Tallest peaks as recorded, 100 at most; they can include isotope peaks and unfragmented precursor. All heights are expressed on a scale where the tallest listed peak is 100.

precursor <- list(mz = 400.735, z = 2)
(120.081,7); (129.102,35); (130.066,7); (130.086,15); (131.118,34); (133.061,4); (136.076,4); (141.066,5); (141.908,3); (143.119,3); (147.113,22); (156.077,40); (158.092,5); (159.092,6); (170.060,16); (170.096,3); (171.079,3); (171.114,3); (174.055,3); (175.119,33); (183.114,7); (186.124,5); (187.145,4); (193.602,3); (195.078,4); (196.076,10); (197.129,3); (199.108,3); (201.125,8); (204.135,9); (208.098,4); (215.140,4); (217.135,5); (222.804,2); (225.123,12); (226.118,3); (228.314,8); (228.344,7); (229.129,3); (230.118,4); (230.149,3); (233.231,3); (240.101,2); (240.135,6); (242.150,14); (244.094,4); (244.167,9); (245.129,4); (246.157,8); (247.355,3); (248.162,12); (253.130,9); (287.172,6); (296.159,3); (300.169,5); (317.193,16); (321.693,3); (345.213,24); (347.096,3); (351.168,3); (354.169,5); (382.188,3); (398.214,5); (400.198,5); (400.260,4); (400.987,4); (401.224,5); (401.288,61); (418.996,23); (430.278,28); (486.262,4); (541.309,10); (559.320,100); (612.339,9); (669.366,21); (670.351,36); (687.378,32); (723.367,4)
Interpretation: LQELAAR
Posterior probability: 0.99
Not ruled out: nothing close
Modified residues: none
Elemental formula: C34H61N11O11
Calculated mass: 799.4552 Da
Share of listed intensity explained: 38%
Backbone bonds with an ion: 6 of 6
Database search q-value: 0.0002
Protein: Ribosome-binding ATPase YchF (engD, A0AAX2IZX8)
Organism: Kingella kingae
Precursor neutral mass: 799.455 Da
Stretches of unproven order: none
Explained peaks: 158.092 is y1-17, 175.119 is y1, 225.123 is b2-17, 229.129 is y2-17, 242.150 is b2, 246.157 is y2, 300.169 is y3-17, 317.193 is y3, 354.169 is b3-17, 430.278 is y4, 541.309 is y5-18, 559.320 is y5, 669.366 is y6-18, 670.351 is y6-17, 687.378 is y6

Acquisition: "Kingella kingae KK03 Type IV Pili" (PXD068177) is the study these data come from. The sample was obtained from Kingella kingae PYKK081. Sample conditions: strain: KK03; genotype: wild type; material: purified type IV pili; medium: chocolate agar. The proteins underwent trypsin digestion. Which instrument? Orbitrap Exploris 480.